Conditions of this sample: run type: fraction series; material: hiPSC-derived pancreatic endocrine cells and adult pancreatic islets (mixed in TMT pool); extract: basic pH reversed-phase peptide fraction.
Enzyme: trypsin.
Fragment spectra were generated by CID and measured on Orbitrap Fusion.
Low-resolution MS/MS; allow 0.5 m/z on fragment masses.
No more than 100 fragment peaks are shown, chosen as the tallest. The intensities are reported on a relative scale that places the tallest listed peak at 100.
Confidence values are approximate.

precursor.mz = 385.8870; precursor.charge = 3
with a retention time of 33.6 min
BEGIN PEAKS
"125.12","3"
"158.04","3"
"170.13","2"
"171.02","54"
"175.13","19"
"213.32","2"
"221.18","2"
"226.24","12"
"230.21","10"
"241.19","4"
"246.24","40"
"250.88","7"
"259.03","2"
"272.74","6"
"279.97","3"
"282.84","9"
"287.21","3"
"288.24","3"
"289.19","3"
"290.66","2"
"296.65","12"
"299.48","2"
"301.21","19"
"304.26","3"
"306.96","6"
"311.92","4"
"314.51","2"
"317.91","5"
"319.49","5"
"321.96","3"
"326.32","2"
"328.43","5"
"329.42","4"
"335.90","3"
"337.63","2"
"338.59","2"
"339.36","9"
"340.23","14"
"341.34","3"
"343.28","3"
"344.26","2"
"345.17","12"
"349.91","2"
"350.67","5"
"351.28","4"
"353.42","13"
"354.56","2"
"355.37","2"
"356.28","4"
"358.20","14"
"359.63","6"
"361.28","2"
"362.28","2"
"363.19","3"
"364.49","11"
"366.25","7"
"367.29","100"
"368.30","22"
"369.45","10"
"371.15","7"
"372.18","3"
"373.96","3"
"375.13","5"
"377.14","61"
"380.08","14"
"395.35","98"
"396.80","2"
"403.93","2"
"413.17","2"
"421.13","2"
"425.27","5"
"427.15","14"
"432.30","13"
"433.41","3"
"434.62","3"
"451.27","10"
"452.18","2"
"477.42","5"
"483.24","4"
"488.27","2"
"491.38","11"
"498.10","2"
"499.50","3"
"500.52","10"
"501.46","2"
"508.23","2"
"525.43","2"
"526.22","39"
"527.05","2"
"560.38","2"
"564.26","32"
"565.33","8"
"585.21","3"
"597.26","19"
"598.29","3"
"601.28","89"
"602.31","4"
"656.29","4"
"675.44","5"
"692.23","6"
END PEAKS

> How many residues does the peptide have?
Residues: 7.

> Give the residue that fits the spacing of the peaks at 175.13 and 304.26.
They sit 129.13 apart, and that matches glutamate (E) (residue mass 129.04).

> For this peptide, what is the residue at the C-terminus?
That is arginine (R).

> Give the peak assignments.
175.13 is y1 +R; 304.26 is y2 +E; 451.27 is y3 +F; 226.24 is y3(2+); 282.84 is y4(2+) +L; 395.35 is y6(2+) +PQ; 367.29 is b1 +(tmt)-H; 296.65 is b3(2+) +PQ; 353.42 is b4(2+) +L; 427.15 is b5(2+) +F; 491.38 is b6(2+) +E; 339.36 is a1; 564.26 is y4 or a3; 380.08 is parent-H2O(3+); 368.30 is b1+i; 452.18 is y3+i

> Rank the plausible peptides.
(tmt)-HPQLFER [99%]